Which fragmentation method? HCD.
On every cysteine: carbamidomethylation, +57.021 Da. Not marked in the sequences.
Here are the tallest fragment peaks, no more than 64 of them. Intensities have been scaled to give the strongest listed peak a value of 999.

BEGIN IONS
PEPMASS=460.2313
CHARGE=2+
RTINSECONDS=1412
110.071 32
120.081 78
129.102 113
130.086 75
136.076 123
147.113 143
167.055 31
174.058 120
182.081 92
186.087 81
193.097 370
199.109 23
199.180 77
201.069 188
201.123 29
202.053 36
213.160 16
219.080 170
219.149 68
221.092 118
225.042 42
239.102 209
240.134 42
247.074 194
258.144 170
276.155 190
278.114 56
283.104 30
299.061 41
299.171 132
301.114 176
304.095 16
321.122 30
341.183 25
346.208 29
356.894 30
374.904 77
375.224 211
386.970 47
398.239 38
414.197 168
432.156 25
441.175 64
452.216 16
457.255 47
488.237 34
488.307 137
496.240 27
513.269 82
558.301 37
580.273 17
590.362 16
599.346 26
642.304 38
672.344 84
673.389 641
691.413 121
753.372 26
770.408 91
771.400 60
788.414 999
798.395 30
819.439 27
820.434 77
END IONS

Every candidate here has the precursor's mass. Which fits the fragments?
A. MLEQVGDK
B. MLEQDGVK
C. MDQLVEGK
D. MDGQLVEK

D: MDGQLVEK. The b and y ion matches total 2 for A, 2 for B, 4 for C and 9 for D.

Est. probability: 99%
Fragment matches:
- y(1)+, 147.113
- y(2)+, 276.155
- y(3)+, 375.224
- y(4)+, 488.307
- y(6)+, 673.389
- y(7)+, 788.414
- b(2)+, 247.074
- b(3)+, 304.095
- b(4)+, 432.156
- y(1)-H2O+, 129.102
- y(1)-NH3+, 130.086
- y(2)-H2O+, 258.144
- y(7)-H2O+, 770.408
- a(2)+, 219.080
- int GQ, 186.087
- int LV, 213.160
- int GQL, 299.171
- int DGQ, 301.114
- int GQLV, 398.239
- int DGQL, 414.197